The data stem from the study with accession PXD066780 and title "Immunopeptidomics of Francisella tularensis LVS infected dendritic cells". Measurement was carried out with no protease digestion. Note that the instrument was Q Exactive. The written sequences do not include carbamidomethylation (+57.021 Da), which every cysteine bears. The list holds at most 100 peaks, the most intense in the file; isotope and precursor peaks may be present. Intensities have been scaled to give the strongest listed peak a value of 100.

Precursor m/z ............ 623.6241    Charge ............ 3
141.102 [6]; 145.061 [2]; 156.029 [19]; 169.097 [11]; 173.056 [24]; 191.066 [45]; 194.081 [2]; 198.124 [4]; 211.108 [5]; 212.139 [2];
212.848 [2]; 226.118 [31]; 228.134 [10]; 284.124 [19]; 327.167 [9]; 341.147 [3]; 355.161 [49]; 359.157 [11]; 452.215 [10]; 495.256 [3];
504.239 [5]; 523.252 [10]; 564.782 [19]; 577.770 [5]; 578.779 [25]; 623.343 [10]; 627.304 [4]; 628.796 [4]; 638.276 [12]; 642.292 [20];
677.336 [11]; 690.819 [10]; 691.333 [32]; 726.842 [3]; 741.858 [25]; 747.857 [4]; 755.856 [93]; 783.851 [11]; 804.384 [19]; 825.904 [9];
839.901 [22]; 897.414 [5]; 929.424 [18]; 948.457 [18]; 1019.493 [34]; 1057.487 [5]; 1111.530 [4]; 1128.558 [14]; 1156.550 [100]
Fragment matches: y2 (191.066) | y4 (359.157) | b2 (228.134) | b8 (948.457) | b9 (1019.493) | b10 (1156.550) | b10++ (578.779) | b11++ (627.304) | b12++ (691.333) | b13++ (755.856) | b14++ (804.384) | b15++ (839.901) | b16++ (897.414) | y2-H2O (173.056) | y4-H2O (341.147) | b2-NH3 (211.108) | a10 (1128.558) | internal PA-CO (141.102) | internal PA (169.097) | internal PQ-CO (198.124) | internal PQ (226.118) | internal PAD (284.124) | internal PQE (355.161) | internal PQEP (452.215) | internal PQEPA (523.252) | internal PQEPAD (638.276)
Assignment: VQANRYSEAHPQEPADG (very high, 99%)
Formula: C78H117N25O29 | Calculated monoisotopic mass: 1867.8449 Da | Precursor mass error: +3.0 ppm | Matched intensity: 75% | Cleavages seen: 10 of 16 | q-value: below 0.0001 | From protein: Sulfhydryl oxidase 1 (Qsox1, Q8BND5) | Species: Mus musculus | Measured neutral mass: 1867.850 Da